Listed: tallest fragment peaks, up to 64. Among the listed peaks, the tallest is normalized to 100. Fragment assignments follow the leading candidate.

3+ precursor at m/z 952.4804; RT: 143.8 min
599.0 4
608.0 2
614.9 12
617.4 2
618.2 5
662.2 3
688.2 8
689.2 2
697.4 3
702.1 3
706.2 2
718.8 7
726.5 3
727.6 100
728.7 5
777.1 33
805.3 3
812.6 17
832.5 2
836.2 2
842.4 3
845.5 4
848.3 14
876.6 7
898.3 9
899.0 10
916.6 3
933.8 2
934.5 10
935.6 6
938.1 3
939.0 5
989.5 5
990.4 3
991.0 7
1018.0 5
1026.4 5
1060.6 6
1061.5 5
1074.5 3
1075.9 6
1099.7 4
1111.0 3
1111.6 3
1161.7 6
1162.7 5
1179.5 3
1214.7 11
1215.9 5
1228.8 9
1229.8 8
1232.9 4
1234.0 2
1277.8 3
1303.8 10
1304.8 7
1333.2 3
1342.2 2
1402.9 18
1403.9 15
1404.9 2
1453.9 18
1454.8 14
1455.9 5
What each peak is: 845.5 is y7 | 916.6 is y8 | 1228.8 is y11 | 614.9 is y11(2+) | 1453.9 is y13 | 727.6 is y13(2+) | 777.1 is y14(2+) | 812.6 is y15(2+) | 848.3 is y16(2+) | 1075.9 is y21(2+) | 876.6 is b9 | 1060.6 is b11 | 1161.7 is b12 | 1303.8 is b14 | 1402.9 is b15 | 702.1 is b15(2+) | 617.4 is b6-H2O | 1214.7 is b13-H2O | 1061.5 is b11 isotope | 1162.7 is b12 isotope | 1215.9 is b13-H2O isotope | 1229.8 is y11 isotope | 1304.8 is b14 isotope | 1403.9 is b15 isotope | 1454.8 is y13 isotope
Call: (ac)-MESGSTAVALATAAVPQPSQANIEQSVR - 99%
Mods: acetylation on the N-terminus; Calculated monoisotopic mass: 2854.4131 Da; Error: +2.2 ppm; Matched intensity: 67%; Backbone bonds with an ion: 10 of 27; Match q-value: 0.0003; Protein match: ABC transporter F family member 3 (PAPYR_3759, A0ABQ8UMK5); Location: 1-28; Order taken from the database: M1-A7, V8-A9, L10-A11, P16-Q17, P18-Q20, N22-R28

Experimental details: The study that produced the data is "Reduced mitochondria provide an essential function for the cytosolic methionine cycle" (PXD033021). The biological material was derived from Paratrimastix pyriformis. Proteolysis was carried out with trypsin. Instrument and fragmentation method: Orbitrap Fusion, CID. MS2 resolution: low (0.5 m/z tolerance).